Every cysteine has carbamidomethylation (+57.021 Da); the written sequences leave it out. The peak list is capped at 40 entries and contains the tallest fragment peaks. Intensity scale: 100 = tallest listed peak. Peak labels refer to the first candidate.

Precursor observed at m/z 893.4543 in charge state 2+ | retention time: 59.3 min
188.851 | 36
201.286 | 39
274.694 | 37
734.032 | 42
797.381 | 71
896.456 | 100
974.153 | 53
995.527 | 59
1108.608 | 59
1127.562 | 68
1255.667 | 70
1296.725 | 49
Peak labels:
m/z 896.456: y8
m/z 797.381: y7
m/z 1255.667: y11
m/z 995.527: y9
m/z 1108.608: y10
Peptide matches: {"SSGVEAFLVVYPSTSSR": 0.90}
Modifications: none; Chemical formula: C79H124N20O27; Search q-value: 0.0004; Protein: Uncharacterized protein (FEAC_18150, A0A0D8FT46); Species: Ferrimicrobium acidiphilum; Precursor neutral mass: 1784.894 Da; Order not shown by the fragments: S1-A6, Y11-R17

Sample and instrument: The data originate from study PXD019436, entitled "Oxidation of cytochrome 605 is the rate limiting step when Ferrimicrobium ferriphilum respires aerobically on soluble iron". The sample was obtained from Ferrimicrobium acidiphilum DSM 19497. Recorded for this sample: strain: DSM 19497; material: cells. The proteins had been digested by trypsin. Measured on Orbitrap Fusion (HCD).